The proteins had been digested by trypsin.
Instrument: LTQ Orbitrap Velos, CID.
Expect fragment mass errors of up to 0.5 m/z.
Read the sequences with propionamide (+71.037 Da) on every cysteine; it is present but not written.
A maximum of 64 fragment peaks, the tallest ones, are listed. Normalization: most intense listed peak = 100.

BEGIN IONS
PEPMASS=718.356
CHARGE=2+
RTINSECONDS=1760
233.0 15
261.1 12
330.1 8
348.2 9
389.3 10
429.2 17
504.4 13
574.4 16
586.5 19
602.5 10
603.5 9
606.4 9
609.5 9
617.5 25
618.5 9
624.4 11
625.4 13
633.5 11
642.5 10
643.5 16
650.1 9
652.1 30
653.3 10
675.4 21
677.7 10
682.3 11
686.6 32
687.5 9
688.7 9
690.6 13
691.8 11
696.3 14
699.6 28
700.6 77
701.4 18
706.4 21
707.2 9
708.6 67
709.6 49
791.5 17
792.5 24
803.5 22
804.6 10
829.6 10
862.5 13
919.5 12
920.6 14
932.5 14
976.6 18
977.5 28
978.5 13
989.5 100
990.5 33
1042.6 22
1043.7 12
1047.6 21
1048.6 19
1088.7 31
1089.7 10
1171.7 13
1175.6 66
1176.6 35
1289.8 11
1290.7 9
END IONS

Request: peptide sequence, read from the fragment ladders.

The neutral mass calculated from the precursor m/z 718.356 and charge 2+ is 1434.697 Da.

y ladder from the C-terminus, baseline water + proton = 19.018:
y 389.3: +370.3 = a gap, left open
y 574.4: +185.1 = possibly A + N, or G + K/Q
y 675.4: +101.0 = T
y 803.5: +128.1 = K/Q
y 932.5: +129.0 = E
y 989.5: +57.0 = G
y 1088.7: +99.2 = V
y 1175.6: +86.9 = S
From the last y ion up to MH+: 260.1 = possibly E + M, or F + L/I, or L/I + M(+15.99), or P + Y

Starting from a proton (1.007), the b series reads from the N-terminus:
b2 261.1: +260.1 = possibly E + M, or F + L/I, or L/I + M(+15.99), or P + Y
b3 348.2: +87.1 = S
b 504.4: +156.2 = possibly R, or G + V
b 633.5: +129.1 = E
b 862.5: +229.0 = possibly D + N, or K/Q + T
b 919.5: +57.0 = G
b 1047.6: +128.1 = K/Q
b 1289.8: +242.2 = possibly E + L/I, or K/Q + N
Between the last b ion and the whole peptide (MH+ - H2O): 127.9 = K/Q

These steps get as far as [260.1 Da]SVGE(K/Q)TG(K/Q)[242.2 Da](K/Q), leaving the gaps open.

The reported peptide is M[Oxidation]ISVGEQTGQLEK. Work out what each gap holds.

Gap 260.1 -> M[Oxidation]I (260.119)
Gap 242.2 -> LE (242.127)
The whole peptide comes to 1434.702 Da, against 1434.697 measured.

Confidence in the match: 99%
Annotated peaks:
y9	989.5
y11	1175.6
y11 isotope	1176.6
y9 isotope	990.5
y10	1088.7
y7	803.5
b10	1047.6
y6	675.4
b4-H2O	429.2
y5	574.4
y8	932.5
b5	504.4
b8	862.5
b9	919.5
b2	261.1
b6	633.5
b12	1289.8
y3	389.3
y10 isotope	1089.7
y7 isotope	804.6
b3	348.2
b12 isotope	1290.7
b3-H2O	330.1